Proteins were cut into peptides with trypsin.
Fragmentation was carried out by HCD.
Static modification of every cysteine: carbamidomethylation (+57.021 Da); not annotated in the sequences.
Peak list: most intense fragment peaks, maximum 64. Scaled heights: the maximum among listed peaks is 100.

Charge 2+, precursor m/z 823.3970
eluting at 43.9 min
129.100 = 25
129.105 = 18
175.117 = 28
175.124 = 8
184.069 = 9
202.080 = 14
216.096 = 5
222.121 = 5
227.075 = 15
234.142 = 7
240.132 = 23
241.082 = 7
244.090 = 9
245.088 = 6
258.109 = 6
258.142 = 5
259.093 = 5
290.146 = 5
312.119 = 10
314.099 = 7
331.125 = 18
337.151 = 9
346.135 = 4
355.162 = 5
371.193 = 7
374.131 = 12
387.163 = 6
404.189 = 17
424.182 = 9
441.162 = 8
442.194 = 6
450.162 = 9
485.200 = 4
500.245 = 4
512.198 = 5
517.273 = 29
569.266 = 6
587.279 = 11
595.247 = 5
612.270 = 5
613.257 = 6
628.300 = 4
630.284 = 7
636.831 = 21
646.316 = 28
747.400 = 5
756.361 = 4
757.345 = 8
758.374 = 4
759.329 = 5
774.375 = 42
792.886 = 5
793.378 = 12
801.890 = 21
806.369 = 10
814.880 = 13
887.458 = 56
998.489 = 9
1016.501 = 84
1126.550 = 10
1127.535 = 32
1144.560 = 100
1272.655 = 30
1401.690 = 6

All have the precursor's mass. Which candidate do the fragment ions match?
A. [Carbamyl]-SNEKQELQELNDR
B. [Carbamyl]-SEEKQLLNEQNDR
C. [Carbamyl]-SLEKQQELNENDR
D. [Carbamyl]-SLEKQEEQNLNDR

Answer: A

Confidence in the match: secure
Labelled peaks:
y(1)	175.117
b(2)-H2O	227.075
b(2)	245.088
int. QE	258.109
int. EK	258.142
y(2)	290.146
a(3)	346.135
int. QEL	371.193
b(3)	374.131
y(3)-NH3	387.163
y(3)	404.189
b(4)-NH3	485.200
y(4)-NH3	500.245
y(4)	517.273
b(5)-H2O	612.270
b(5)-NH3	613.257
y(5)-H2O	628.300
b(5)	630.284
y(10)^2	636.831
y(5)	646.316
y(6)-H2O	756.361
y(6)-NH3	757.345
y(12)^2	758.374
b(6)	759.329
y(6)	774.375
parent-NH3^2	814.880
y(7)	887.458
y(8)-H2O	998.489
y(8)	1016.501
y(9)-H2O	1126.550
y(9)-NH3	1127.535
y(9)	1144.560
y(10)	1272.655
y(11)	1401.690